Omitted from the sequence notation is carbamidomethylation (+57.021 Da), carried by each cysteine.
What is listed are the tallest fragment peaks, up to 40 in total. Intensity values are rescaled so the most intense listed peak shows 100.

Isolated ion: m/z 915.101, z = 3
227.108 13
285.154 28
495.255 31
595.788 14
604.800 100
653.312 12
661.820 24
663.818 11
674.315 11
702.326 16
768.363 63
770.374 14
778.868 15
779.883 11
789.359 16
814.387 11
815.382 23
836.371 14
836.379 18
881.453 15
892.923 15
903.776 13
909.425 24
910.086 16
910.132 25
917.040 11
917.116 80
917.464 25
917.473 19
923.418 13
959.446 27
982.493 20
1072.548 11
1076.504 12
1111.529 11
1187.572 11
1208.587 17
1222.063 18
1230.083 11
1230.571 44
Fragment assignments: y4 = 495.255 | y6 +SW = 768.363 | y7 +I = 881.453 | y8 +T = 982.493 | y9 +E = 1111.529 | y10 +P = 1208.587 | y10²⁺ = 604.800 | y11²⁺ +N = 661.820 | y13²⁺ +FS = 778.868 | y14²⁺ +D = 836.379 | y15²⁺ +L = 892.923 | y21²⁺ = 1230.083 | b3 +GNL = 285.154 | b6 +PYE = 674.315 | b9 +DAV = 959.446 | b10 +L = 1072.548 | b11 +D = 1187.572 | y10-H2O²⁺ = 595.788 | y11-NH3²⁺ = 653.312 | y13-NH3²⁺ = 770.374 | parent-NH3³⁺ = 909.425
Possible peptides:
#1 GNLPYEDAVLDFSNPETISWYQGK [almost certain, 99%]
Modifications: none; Monoisotopic mass: 2742.2813 Da; Share of listed intensity explained: 56%; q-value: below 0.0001

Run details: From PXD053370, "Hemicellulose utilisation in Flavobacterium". Organism: Flavobacterium sp. F52. Enzyme used for proteolysis: trypsin. Spectra were acquired on Orbitrap Fusion.